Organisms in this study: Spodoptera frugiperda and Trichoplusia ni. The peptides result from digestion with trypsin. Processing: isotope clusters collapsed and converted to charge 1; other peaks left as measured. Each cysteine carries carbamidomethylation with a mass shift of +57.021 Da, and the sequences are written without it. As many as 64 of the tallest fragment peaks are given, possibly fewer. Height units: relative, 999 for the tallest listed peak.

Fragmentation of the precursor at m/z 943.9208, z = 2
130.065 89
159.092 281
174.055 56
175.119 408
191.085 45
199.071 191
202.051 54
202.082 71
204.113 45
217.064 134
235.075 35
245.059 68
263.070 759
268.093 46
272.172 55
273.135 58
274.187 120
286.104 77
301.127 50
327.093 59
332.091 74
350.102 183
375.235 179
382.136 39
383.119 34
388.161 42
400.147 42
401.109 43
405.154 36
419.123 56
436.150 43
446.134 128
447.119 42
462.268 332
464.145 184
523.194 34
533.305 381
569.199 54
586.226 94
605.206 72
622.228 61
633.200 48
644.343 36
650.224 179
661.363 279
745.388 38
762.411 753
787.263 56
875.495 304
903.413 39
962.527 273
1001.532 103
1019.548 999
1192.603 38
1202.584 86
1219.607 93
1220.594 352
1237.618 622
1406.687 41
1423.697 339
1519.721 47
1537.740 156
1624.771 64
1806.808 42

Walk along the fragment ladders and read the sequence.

The precursor's neutral mass is 1885.827 Da, given m/z 943.9208 and charge 2+.

y series, C-terminal residue first, counted from water plus a proton (19.018):
y1 175.119: +156.101 = R
y2 274.187: +99.068 = V
y3 375.235: +101.048 = T
y4 462.268: +87.033 = S
y5 533.305: +71.037 = A
y6 661.363: +128.058 = Q
y7 762.411: +101.048 = T
y8 875.495: +113.084 = L/I
y9 962.527: +87.032 = S
y10 1019.548: +57.021 = G
y 1237.618: +218.070 = possibly A + M(+15.99), or M + S (order not shown)
y 1423.697: +186.079 = W
y 1537.740: +114.043 = N
y 1624.771: +87.031 = S
Step from the final y ion to the whole peptide (MH+): 262.06 = possibly D + M(+15.99), or M + M (order not shown)

Take a proton (1.007) as the start and read the b series from the N-terminus:
b2 263.070: +262.063 = possibly D + M(+15.99), or M + M (order not shown)
b3 350.102: +87.032 = S
b4 464.145: +114.043 = N
b5 650.224: +186.079 = W

Reading, N- to C-terminus: [gap 262.063]SNW[gap 218.070]GSLTQASTVR (unresolved stretches are given as masses). Leu and Ile weigh the same, so both are written L.

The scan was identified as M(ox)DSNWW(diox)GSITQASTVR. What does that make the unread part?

262.063 Da is M(ox)D, whose residues add up to 262.062.
218.070 Da is W(diox), whose residues add up to 218.069.
Calculated mass 1885.826 Da; observed 1885.827 Da.

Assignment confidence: 0.90
Fragment matches:
- immonium W, 159.09
- y1, 175.12
- b2-CH4SO, 199.07
- internal SN, 202.08
- a2, 235.08
- b2-H2O, 245.06
- b2, 263.07
- internal NW-CO, 273.14
- y2, 274.19
- b3-CH4SO, 286.10
- internal NW, 301.13
- b3-H2O, 332.09
- b3, 350.10
- y3, 375.24
- internal SNW, 388.16
- b4-CH4SO, 400.15
- internal WW(diox), 405.15
- a4, 436.15
- b4-H2O, 446.13
- b4-NH3, 447.12
- y4, 462.27
- b4, 464.15
- y5, 533.31
- b5-CH4SO, 586.23
- a5, 622.23
- b5-NH3, 633.20
- b5, 650.22
- y6, 661.36
- y7-NH3, 745.39
- y7, 762.41
- y8, 875.50
- y9, 962.53
- y10-H2O, 1001.53
- y10, 1019.55
- y11-H2O, 1219.61
- y11-NH3, 1220.59
- y11, 1237.62
- y12, 1423.70
- y13-H2O, 1519.72
- y13, 1537.74
- y14, 1624.77